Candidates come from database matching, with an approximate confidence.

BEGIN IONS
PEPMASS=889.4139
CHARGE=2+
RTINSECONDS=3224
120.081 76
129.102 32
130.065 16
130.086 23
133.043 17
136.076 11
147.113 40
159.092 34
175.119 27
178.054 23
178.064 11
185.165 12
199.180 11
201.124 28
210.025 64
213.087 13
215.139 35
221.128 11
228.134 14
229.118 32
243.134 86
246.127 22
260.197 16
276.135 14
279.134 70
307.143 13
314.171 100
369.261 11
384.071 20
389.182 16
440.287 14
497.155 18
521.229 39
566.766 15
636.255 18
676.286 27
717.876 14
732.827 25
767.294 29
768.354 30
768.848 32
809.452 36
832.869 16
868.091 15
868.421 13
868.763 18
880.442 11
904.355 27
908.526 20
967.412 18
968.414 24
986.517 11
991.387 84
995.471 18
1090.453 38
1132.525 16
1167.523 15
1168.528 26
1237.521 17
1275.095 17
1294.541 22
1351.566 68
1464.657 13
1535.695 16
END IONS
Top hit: IEALGGFVSHMDC(cam)WR [0.99]
Chemical formula: C78H116N22O22S2
Theoretical neutral mass: 1776.8076 Da
Error: +3.2 ppm
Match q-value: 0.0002
From protein: Protein phosphatase 1F (PPM1F, P49593)
Protein's organism: Homo sapiens
What each peak is: 120.08 = imm F; 133.04 = imm C(cam); 159.09 = imm W; 175.12 = y(1); 215.14 = a(2); 228.13 = int. LGG; 243.13 = b(2); 314.17 = b(3); 521.23 = y(3); 636.26 = y(4); 676.29 = y(11)^2; 732.83 = y(12)^2; 767.29 = y(5); 768.35 = y(13)^2; 832.87 = y(14)^2; 904.36 = y(6); 991.39 = y(7); 1090.45 = y(8); 1237.52 = y(9); 1294.54 = y(10); 1351.57 = y(11); 1464.66 = y(12); 1535.70 = y(13)

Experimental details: Derived from Homo sapiens. Sample details: material: oocyte (single cell); time: metaphase II; treatment: in vitro maturation. Protease: trypsin. Fragment spectra were generated by HCD and measured on Q Exactive HF.